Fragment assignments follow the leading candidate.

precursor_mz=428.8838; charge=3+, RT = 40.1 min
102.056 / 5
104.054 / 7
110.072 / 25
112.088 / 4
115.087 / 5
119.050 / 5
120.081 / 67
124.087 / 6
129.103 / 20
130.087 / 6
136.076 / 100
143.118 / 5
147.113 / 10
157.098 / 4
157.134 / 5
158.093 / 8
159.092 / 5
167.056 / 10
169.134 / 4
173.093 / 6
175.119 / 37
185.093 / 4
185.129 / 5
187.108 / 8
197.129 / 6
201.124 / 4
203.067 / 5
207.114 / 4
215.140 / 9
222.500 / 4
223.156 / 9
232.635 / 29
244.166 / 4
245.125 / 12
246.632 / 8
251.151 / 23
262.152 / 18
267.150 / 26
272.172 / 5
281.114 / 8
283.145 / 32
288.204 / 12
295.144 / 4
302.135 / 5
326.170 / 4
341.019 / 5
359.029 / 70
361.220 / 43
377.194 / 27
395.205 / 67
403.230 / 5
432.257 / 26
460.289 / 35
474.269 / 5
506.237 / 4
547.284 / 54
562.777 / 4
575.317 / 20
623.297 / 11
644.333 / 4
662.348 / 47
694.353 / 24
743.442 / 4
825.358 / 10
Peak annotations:
Imm-M 104.054
Imm-H 110.072
Imm-R-NH3 112.088
y1-NH3 158.093
y1 175.119
a2 223.156
y2-NH3 245.125
b5²⁺ 246.632
b2 251.151
y2 262.152
int. SDV 302.135
y3 361.220
b4-H2O 377.194
b4 395.205
y4 460.289
y5 575.317
b6 623.297
y6-H2O 644.333
y6 662.348
b8 825.358
Candidates:
1) HLGSPMSDVVSR, probability 99%
Formula: C53H89N17O18S
Precursor error: +0.3 ppm
Share of listed intensity explained: 40%
Backbone bonds with an ion: 9 of 11
Precursor neutral mass: 1283.630 Da
Order not shown by the fragments: H1-L2, G3-S4

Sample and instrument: Derived from Homo sapiens. Sample details: material: bladder tissue; method: LC-MS/MS, Q Exactive HF. Enzyme: trypsin. Fragmentation was done with HCD.